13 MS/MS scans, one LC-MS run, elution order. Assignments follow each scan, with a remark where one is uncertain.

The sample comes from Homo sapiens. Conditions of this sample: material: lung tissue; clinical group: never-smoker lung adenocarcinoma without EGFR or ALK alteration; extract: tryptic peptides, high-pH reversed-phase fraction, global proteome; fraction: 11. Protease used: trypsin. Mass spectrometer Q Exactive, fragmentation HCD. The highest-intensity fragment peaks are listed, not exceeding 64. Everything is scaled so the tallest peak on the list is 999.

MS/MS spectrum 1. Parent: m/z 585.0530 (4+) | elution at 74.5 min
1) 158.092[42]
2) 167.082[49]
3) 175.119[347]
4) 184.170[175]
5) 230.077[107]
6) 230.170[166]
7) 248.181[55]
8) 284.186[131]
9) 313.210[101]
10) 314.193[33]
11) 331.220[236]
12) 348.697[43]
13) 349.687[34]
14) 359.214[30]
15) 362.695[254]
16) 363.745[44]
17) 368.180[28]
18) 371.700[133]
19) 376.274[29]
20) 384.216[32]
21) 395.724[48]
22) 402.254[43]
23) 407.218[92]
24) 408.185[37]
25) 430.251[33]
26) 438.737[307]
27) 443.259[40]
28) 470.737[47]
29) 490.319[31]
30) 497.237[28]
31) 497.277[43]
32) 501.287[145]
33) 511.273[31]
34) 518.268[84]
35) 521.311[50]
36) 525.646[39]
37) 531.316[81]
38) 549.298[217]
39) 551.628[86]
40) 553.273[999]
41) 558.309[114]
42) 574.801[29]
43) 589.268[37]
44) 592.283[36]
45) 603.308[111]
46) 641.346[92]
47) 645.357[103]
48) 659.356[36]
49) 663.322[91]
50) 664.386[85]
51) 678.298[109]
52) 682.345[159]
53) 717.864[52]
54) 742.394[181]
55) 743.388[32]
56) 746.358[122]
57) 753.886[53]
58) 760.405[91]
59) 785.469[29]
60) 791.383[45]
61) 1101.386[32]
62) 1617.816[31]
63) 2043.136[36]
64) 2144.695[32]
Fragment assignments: [(158.09, "y1-NH3"), (175.12, "y1"), (230.17, "whole tag"), (331.22, "a1"), (359.21, "b1"), (395.72, "y6++"), (402.25, "a2"), (430.25, "b2"), (501.29, "b3"), (558.31, "b4"), (574.80, "y10++"), (603.31, "y11++"), (641.35, "b5-H2O"), (645.36, "y5-NH3"), (659.36, "b5"), (682.35, "y13++"), (717.86, "y14++"), (742.39, "b6-H2O"), (760.41, "b6")]
Putative peptide: (tmt)-EAAGTTAAAGTGGATEQPPRHR isolated at M+1
Match confidence: 99%
Cleavages seen: 12 of 21
Protein's organism: Homo sapiens

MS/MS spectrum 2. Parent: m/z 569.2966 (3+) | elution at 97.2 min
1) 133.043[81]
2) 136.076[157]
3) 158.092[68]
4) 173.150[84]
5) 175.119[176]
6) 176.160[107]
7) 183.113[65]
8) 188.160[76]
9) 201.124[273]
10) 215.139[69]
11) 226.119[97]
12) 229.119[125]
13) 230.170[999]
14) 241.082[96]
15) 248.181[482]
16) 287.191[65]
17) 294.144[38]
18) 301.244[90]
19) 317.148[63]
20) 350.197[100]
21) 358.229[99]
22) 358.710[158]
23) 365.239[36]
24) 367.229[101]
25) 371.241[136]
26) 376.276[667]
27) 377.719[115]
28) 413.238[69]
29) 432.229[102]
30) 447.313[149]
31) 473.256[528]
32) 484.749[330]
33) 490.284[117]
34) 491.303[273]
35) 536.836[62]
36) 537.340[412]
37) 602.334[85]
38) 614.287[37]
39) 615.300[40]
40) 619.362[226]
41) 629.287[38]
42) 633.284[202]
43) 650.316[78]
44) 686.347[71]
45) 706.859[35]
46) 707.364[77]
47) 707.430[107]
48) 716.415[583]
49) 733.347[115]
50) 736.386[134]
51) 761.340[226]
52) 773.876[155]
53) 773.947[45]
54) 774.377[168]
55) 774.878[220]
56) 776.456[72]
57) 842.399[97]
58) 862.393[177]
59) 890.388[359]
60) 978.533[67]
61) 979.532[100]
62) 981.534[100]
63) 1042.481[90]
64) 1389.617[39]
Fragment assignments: [(133.04, "imm. C(cam)"), (230.17, "whole tag"), (287.19, "b1"), (350.20, "y4-NH3++"), (358.23, "b2"), (358.71, "y4++"), (376.28, "y1"), (473.26, "b3"), (491.30, "y2"), (602.33, "y3-NH3"), (619.36, "y3"), (633.28, "b4"), (716.42, "y4"), (733.35, "a5"), (761.34, "b5"), (862.39, "a6"), (890.39, "b6")]
Putative peptide: (tmt)-GADC(cam)QEVPQDK(tmt) isolated at M+1
Match confidence: 90%
Cleavages seen: 10 of 10
Protein's organism: Homo sapiens

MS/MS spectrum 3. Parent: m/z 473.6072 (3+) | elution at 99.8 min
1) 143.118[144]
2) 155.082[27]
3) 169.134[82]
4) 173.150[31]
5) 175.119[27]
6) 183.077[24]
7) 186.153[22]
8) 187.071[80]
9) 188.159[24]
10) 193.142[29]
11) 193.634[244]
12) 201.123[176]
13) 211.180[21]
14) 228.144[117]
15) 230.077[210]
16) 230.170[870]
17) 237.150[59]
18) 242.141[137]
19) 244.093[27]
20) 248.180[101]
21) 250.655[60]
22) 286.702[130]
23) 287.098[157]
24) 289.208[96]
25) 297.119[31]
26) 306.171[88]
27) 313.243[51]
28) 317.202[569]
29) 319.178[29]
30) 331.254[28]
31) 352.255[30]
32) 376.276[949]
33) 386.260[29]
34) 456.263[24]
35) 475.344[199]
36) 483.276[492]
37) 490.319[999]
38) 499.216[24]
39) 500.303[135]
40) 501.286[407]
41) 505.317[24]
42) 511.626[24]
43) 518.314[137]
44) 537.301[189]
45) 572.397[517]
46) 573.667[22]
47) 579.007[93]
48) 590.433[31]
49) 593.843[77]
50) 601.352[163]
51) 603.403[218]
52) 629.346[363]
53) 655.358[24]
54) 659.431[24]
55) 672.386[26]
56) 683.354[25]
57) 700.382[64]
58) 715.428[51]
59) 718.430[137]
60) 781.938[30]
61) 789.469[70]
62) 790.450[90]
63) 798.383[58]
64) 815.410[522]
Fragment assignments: [(187.07, "AD internal"), (230.17, "whole tag"), (237.15, "y2-NH3++"), (289.21, "a1"), (317.20, "b1"), (376.28, "y1"), (386.26, "a2"), (483.28, "b3-H2O"), (490.32, "y2"), (499.22, "PSQAD internal"), (501.29, "b3"), (601.35, "a4"), (603.40, "y3"), (629.35, "b4"), (672.39, "a5"), (683.35, "b5-NH3"), (700.38, "b5"), (718.43, "y4"), (789.47, "y5"), (798.38, "b6-NH3"), (815.41, "b6")]
Putative peptide: (tmt)-SPSQADINK(tmt) isolated at M+1
Match confidence: 99%
Cleavages seen: 7 of 8
Protein's organism: Homo sapiens

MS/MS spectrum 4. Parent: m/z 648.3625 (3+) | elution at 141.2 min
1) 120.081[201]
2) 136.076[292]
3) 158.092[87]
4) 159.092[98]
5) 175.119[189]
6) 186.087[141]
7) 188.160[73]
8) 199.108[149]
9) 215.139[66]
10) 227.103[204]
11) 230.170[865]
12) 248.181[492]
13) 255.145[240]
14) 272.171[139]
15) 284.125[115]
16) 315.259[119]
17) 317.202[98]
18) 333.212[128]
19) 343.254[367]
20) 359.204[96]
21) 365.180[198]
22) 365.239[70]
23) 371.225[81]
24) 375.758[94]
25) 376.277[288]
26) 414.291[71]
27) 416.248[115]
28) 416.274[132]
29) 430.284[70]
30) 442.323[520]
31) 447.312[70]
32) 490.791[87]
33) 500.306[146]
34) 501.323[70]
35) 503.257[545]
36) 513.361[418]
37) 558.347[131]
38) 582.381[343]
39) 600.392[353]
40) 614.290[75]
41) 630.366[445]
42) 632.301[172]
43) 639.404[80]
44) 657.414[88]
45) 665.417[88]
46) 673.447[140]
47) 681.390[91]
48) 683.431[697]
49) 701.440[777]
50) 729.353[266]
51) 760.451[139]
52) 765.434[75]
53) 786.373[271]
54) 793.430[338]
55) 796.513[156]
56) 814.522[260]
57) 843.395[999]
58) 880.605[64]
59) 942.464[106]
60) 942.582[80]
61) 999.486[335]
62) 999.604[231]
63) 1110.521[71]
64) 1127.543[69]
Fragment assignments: [(158.09, "y1-NH3"), (175.12, "y1"), (186.09, "QG internal"), (199.11, "PE-CO internal"), (215.14, "TL internal"), (227.10, "PE internal"), (230.17, "whole tag"), (255.15, "y2-NH3"), (272.17, "y2"), (284.13, "GPE internal"), (315.26, "a1"), (343.25, "b1"), (359.20, "y3"), (365.18, "y7++"), (442.32, "b2"), (503.26, "y5"), (513.36, "b3"), (582.38, "b4-H2O"), (600.39, "b4"), (614.29, "y6-H2O"), (632.30, "y6"), (673.45, "a5"), (683.43, "b5-H2O"), (701.44, "b5"), (729.35, "y7"), (786.37, "y8"), (796.51, "b6-H2O"), (814.52, "b6"), (843.40, "y9"), (942.46, "y10"), (942.58, "b7"), (999.49, "y11"), (999.60, "b8"), (1110.52, "y12-NH3"), (1127.54, "y12")]
Putative peptide: (tmt)-LVASTLQGVGGPEGSSPR isolated at M+2
Match confidence: 99%
Cleavages seen: 16 of 17
Protein's organism: Homo sapiens

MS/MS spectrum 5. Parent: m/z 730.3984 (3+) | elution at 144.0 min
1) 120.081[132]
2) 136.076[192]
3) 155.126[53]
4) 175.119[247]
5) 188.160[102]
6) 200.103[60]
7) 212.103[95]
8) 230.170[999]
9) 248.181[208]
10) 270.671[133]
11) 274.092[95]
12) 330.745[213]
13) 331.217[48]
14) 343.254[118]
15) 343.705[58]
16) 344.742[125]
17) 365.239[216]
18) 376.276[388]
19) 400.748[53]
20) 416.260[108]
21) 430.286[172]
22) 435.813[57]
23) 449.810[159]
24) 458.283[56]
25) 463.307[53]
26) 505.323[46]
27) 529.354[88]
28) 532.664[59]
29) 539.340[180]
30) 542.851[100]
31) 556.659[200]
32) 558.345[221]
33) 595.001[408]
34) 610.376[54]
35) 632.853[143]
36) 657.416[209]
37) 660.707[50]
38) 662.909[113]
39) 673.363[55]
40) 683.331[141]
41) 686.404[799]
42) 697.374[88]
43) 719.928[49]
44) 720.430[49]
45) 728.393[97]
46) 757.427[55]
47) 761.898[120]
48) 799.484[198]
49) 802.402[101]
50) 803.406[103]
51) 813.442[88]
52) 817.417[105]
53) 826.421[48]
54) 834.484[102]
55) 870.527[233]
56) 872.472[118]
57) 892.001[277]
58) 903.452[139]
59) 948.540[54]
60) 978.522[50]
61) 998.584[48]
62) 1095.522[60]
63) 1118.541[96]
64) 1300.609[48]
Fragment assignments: [(175.12, "y1"), (230.17, "whole tag"), (343.25, "b1"), (416.26, "y3"), (430.29, "b2"), (558.35, "b3"), (673.36, "y5"), (686.40, "b4"), (799.48, "b5"), (802.40, "y6"), (803.41, "y6 isotope"), (870.53, "b6"), (903.45, "y7"), (998.58, "b7"), (1118.54, "y9"), (1300.61, "y11-NH3")]
Putative peptide: (tmt)-LSQQLAQASQTEQELQR isolated at M+2
Match confidence: 90%
Cleavages seen: 13 of 16
Protein's organism: Homo sapiens

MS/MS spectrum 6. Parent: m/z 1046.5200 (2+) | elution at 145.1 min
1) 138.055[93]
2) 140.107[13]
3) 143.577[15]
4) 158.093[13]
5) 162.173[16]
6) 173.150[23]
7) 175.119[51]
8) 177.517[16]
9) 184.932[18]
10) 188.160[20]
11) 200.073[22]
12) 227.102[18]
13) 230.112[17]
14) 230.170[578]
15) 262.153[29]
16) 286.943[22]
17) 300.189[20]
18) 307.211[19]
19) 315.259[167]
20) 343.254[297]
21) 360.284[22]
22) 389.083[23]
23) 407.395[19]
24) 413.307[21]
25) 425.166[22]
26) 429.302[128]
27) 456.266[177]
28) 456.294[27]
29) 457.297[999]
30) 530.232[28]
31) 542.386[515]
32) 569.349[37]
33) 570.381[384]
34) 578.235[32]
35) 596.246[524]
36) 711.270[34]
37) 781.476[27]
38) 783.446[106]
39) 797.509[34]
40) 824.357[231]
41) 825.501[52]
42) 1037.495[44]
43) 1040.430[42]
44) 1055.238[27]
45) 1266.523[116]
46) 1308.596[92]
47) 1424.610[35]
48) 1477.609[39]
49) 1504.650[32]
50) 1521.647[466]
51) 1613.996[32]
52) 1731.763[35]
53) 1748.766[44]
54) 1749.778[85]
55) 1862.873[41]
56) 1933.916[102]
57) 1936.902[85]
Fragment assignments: [(158.09, "y1-NH3"), (175.12, "y1"), (227.10, "PE internal"), (230.17, "whole tag"), (262.15, "y2"), (315.26, "a1"), (343.25, "b1"), (429.30, "a2"), (457.30, "b2"), (542.39, "a3"), (570.38, "b3"), (578.24, "y5-H2O"), (596.25, "y5"), (711.27, "y6"), (797.51, "a6"), (824.36, "y7"), (825.50, "b6"), (1037.50, "prec-NH3++"), (1040.43, "y9"), (1266.52, "y11"), (1521.65, "y14"), (1731.76, "y16-NH3"), (1748.77, "y16"), (1749.78, "y16 isotope")]
Putative peptide: (tmt)-INIPGTPETDIDSSC(cam)SR isolated at M+1
Match confidence: 99%
Cleavages seen: 10 of 16
Protein's organism: Homo sapiens

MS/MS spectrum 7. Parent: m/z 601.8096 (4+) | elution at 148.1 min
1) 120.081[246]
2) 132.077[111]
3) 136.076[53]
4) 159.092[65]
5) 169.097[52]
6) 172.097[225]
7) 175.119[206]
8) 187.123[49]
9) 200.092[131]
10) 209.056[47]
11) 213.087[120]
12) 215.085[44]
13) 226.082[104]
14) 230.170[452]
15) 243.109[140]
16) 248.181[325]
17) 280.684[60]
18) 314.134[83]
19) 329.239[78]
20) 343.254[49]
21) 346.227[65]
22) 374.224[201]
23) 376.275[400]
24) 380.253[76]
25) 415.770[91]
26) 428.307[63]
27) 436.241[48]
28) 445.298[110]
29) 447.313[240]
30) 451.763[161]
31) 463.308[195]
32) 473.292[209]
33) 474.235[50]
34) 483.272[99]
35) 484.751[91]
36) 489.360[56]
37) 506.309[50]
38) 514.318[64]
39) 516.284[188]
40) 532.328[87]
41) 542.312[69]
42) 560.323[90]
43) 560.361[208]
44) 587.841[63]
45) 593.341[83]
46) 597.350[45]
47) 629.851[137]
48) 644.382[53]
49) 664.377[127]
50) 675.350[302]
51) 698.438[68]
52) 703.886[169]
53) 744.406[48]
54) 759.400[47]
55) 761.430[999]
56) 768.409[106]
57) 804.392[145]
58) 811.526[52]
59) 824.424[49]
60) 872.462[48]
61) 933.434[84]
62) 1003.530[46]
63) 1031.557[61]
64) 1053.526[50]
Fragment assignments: [(120.08, "imm. F"), (230.17, "whole tag"), (346.23, "a2"), (374.22, "b2"), (376.28, "y1"), (445.30, "a3"), (447.31, "y2"), (473.29, "b3"), (532.33, "y7++"), (542.31, "b4-H2O"), (560.32, "b4"), (587.84, "y8-H2O++"), (675.35, "b5"), (804.39, "b6"), (933.43, "b7")]
Putative peptide: (tmt)-GSVSDEEMM(ox)ELREAFAK(tmt) isolated at M+1
Match confidence: 45%
Close rivals: (tmt)-GSVSDEEM(ox)MELREAFAK(tmt) isolated at M+1 45%
The peaks do not settle the modification site.
Protein's organism: Homo sapiens

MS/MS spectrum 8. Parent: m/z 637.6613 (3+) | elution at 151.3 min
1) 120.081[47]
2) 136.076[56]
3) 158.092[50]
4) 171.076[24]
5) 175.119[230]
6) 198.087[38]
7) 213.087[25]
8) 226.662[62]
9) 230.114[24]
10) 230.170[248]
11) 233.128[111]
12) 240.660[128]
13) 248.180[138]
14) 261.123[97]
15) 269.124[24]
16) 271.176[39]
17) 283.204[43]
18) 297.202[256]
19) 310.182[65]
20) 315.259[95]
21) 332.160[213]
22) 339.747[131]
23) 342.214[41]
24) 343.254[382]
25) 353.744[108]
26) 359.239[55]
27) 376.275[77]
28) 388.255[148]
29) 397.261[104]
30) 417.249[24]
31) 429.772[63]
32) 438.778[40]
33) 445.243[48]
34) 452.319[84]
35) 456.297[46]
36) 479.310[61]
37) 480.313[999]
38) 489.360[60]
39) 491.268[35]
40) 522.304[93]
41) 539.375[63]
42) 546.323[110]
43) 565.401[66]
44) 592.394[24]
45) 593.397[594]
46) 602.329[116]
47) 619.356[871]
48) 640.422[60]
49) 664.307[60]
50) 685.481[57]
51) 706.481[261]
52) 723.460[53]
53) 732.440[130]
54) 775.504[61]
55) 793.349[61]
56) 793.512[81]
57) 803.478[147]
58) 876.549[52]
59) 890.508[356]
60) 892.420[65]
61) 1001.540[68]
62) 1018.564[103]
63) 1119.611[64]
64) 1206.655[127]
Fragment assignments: [(158.09, "y1-NH3"), (175.12, "y1"), (230.17, "whole tag"), (315.26, "a1"), (343.25, "b1"), (417.25, "y3"), (539.38, "b3"), (640.42, "b4"), (664.31, "y5"), (723.46, "b5-H2O"), (793.35, "y6"), (892.42, "y7")]
Putative peptide: (tmt)-LPVTTEM(ox)VEC(cam)SLER isolated at M+2
Match confidence: 90%
Cleavages seen: 8 of 13
Protein's organism: Homo sapiens

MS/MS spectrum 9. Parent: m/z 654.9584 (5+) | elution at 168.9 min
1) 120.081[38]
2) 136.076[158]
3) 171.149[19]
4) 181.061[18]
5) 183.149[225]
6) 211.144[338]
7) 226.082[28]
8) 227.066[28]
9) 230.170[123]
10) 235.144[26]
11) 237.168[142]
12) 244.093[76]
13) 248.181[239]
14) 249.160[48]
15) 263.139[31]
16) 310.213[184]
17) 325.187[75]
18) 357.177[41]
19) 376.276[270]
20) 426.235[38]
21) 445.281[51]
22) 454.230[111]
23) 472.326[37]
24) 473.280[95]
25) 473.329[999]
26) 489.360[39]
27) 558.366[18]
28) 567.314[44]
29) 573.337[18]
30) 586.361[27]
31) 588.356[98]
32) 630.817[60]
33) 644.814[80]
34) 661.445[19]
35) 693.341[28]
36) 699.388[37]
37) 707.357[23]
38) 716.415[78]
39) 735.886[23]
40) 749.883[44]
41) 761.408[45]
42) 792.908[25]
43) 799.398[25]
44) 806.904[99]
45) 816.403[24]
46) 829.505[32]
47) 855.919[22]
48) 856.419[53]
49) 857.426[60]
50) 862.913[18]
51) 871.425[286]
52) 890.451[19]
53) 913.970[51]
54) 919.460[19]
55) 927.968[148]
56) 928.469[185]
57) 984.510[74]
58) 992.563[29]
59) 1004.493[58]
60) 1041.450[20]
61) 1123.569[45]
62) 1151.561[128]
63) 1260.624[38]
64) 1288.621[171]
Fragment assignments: [(120.08, "imm. F"), (136.08, "imm. Y"), (183.15, "PL-CO internal"), (211.14, "PL internal"), (226.08, "EN-H2O internal"), (230.17, "whole tag"), (235.14, "VY-CO internal"), (237.17, "y2++"), (244.09, "EN internal"), (263.14, "VY internal"), (310.21, "PLV internal"), (325.19, "PLN internal"), (357.18, "LNE internal"), (376.28, "y1"), (454.23, "PLNE internal"), (473.28, "PLVY internal"), (473.33, "y2"), (567.31, "PLNEL internal"), (586.36, "PLVYI internal"), (588.36, "y3"), (644.81, "b9++"), (693.34, "b10++"), (699.39, "y4-NH3"), (716.42, "y4"), (749.88, "b11++"), (761.41, "b5"), (806.90, "b12++"), (829.51, "y5"), (862.91, "b13-NH3++"), (871.43, "b13++"), (890.45, "b6"), (919.46, "b14-NH3++"), (927.97, "b14++"), (928.47, "b14++ isotope"), (984.51, "b15++"), (992.56, "y6"), (1004.49, "b7"), (1123.57, "a8"), (1151.56, "b8"), (1260.62, "a9"), (1288.62, "b9")]
Putative peptide: (tmt)-VVSMDENFHPLNELIPLVYIQDPK(tmt) isolated at M+2
Match confidence: 99%
Cleavages seen: 17 of 23
Protein's organism: Homo sapiens

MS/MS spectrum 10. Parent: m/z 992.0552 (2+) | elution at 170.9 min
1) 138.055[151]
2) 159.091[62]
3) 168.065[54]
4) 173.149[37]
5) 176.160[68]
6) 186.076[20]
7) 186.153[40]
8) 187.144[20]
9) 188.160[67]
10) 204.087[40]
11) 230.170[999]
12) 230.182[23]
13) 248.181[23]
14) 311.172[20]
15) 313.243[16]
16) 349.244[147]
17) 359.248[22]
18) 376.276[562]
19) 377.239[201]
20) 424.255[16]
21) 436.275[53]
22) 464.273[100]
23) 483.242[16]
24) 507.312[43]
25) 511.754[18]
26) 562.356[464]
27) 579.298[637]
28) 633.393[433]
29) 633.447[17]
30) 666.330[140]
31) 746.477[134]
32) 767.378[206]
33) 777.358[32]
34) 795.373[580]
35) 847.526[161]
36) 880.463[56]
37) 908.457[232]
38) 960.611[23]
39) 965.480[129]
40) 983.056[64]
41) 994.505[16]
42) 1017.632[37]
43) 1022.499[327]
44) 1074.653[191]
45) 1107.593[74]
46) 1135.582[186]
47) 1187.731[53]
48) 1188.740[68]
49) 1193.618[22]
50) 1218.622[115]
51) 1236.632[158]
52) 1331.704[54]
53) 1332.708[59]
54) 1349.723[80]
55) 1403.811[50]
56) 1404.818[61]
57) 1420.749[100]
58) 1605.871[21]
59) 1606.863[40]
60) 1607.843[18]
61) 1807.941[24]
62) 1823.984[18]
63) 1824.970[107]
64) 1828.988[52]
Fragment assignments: [(159.09, "imm. W"), (230.17, "whole tag"), (349.24, "a1"), (359.25, "y1-NH3"), (376.28, "y1"), (377.24, "b1"), (436.28, "a2"), (464.27, "b2"), (562.36, "y2"), (579.30, "b3"), (633.39, "y3"), (666.33, "b4"), (746.48, "y4"), (767.38, "a5"), (777.36, "b5-H2O"), (795.37, "b5"), (847.53, "y5"), (880.46, "a6"), (908.46, "b6"), (960.61, "y6"), (965.48, "b7"), (994.51, "a8"), (1017.63, "y7"), (1022.50, "b8"), (1074.65, "y8"), (1107.59, "a9"), (1135.58, "b9"), (1187.73, "y9"), (1188.74, "y9 isotope"), (1218.62, "b10-H2O"), (1236.63, "b10"), (1331.70, "b11-H2O"), (1332.71, "b11-H2O isotope"), (1349.72, "b11"), (1403.81, "y11"), (1404.82, "y11 isotope"), (1420.75, "b12"), (1605.87, "y13"), (1606.86, "y13 isotope")]
Putative peptide: (tmt)-FSDSEIGGITIAWK(tmt) isolated at M+1
Match confidence: 99%
Cleavages seen: 13 of 13

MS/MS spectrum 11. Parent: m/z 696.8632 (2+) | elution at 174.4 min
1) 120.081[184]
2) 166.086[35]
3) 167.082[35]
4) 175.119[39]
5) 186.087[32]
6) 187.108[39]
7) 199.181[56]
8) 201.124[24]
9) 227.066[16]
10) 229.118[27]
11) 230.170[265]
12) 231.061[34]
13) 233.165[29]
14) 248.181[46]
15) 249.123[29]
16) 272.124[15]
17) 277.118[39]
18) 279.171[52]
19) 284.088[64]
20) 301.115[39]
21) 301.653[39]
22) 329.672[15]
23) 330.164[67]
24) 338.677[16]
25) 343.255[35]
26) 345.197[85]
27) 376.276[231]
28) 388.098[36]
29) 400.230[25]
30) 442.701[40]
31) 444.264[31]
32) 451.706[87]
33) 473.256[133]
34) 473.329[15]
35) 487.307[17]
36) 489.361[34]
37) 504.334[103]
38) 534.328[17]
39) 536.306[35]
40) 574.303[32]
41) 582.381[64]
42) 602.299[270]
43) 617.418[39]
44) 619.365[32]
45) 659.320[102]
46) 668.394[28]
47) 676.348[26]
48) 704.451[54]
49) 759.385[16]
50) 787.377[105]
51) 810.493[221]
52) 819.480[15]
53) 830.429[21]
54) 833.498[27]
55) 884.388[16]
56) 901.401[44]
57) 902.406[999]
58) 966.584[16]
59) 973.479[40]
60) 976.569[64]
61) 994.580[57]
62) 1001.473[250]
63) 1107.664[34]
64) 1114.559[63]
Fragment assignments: [(120.08, "imm. F"), (166.09, "y1"), (186.09, "GQ internal"), (230.17, "whole tag"), (279.17, "y2"), (301.12, "GQD internal"), (345.20, "b1"), (473.26, "b2"), (574.30, "a3"), (602.30, "b3"), (659.32, "b4"), (759.39, "a5"), (787.38, "b5"), (884.39, "b6-H2O"), (902.41, "b6"), (973.48, "a7"), (1001.47, "b7"), (1114.56, "b8")]
Putative peptide: (tmt)-DQEGQDVLLF
Match confidence: 99%
Precursor mass error: -1.2 ppm
Cleavages seen: 9 of 9
Protein's organism: Homo sapiens

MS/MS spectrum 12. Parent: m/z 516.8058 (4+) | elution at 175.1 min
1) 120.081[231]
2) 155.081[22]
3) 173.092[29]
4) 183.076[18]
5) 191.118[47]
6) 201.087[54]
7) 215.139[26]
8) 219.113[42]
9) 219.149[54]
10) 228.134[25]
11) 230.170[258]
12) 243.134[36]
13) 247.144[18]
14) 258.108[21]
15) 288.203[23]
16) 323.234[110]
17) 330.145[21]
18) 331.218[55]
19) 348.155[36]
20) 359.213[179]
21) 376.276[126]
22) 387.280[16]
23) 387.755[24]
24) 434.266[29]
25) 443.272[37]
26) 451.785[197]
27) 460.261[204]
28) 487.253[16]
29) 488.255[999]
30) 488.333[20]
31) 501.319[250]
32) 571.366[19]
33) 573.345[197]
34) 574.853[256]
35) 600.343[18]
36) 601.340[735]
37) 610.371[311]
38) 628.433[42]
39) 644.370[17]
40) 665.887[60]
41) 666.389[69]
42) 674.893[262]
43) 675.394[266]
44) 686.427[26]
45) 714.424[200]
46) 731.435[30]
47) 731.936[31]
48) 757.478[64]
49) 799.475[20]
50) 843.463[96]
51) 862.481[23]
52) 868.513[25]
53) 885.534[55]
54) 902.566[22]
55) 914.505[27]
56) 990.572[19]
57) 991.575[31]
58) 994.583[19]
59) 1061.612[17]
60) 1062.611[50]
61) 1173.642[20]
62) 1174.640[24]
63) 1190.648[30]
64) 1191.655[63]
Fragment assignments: [(120.08, "imm. F"), (173.09, "EA-CO internal"), (183.08, "EA-H2O internal"), (191.12, "AF-CO internal"), (201.09, "EA internal"), (215.14, "EI-CO internal"), (219.11, "AF internal"), (219.15, "FV-CO internal"), (228.13, "VQ internal"), (230.17, "whole tag"), (243.13, "EI internal"), (247.14, "FV internal"), (258.11, "QE internal"), (323.23, "y3++"), (330.15, "EAF-H2O internal"), (331.22, "a1"), (348.16, "EAF internal"), (359.21, "b1"), (376.28, "y1"), (387.76, "y4++"), (443.27, "y5-NH3++"), (451.79, "y5++"), (460.26, "a2"), (488.26, "b2"), (501.32, "y6++"), (573.35, "a3"), (574.85, "y7++"), (601.34, "b3"), (610.37, "y8++"), (628.43, "y3-NH3"), (665.89, "y9-H2O++"), (666.39, "y9-H2O++ isotope"), (674.89, "y9++"), (675.39, "y9++ isotope"), (686.43, "a4"), (714.42, "b4"), (731.44, "y10++"), (731.94, "y10++ isotope"), (757.48, "y4-NH3"), (843.46, "b5"), (885.53, "y5-NH3"), (902.57, "y5"), (914.51, "b6")]
Putative peptide: (tmt)-EEIIEAFVQELRK(tmt) isolated at M+2
Match confidence: 99%
Cleavages seen: 11 of 12
Protein's organism: Homo sapiens

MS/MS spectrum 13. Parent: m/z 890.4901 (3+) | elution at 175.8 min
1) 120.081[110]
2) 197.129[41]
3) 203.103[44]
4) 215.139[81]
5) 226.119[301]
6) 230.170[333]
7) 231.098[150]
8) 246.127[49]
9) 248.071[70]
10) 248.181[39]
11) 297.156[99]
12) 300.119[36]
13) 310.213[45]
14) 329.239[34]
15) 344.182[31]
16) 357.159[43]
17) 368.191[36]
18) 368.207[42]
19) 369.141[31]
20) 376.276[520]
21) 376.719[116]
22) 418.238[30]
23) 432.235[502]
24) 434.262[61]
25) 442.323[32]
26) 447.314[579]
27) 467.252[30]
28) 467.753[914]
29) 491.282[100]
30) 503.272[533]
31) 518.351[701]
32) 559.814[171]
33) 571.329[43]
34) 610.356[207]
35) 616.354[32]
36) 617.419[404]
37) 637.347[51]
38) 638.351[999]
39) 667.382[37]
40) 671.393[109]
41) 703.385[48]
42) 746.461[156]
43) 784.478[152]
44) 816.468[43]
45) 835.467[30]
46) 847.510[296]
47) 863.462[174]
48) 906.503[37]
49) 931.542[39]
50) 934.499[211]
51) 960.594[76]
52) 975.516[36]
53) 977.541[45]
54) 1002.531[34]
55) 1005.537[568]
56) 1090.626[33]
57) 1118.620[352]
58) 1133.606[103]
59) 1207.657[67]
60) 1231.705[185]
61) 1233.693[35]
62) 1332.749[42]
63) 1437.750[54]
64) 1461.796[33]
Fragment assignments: [(120.08, "imm. F"), (197.13, "IT-H2O internal"), (203.10, "TE-CO internal"), (215.14, "IT internal"), (226.12, "PQ internal"), (230.17, "whole tag"), (231.10, "TE internal"), (248.07, "SC(cam) internal"), (297.16, "PQA internal"), (344.18, "ITE internal"), (368.19, "PQAA internal"), (376.28, "y1"), (434.26, "b2"), (447.31, "y2"), (491.28, "b3"), (518.35, "y3"), (610.36, "a4"), (617.42, "y4"), (638.35, "b4"), (746.46, "y5"), (835.47, "a6"), (847.51, "y6"), (863.46, "b6"), (906.50, "a7"), (934.50, "b7"), (960.59, "y7"), (977.54, "a8"), (1005.54, "b8"), (1090.63, "a9"), (1118.62, "b9"), (1207.66, "y9"), (1231.71, "b10"), (1332.75, "b11"), (1437.75, "y11"), (1461.80, "b12")]
Putative peptide: (tmt)-GFGFPQAALITESC(cam)ITEVAAK(tmt) isolated at M+1
Match confidence: 99%
Cleavages seen: 17 of 20
Protein's organism: Homo sapiens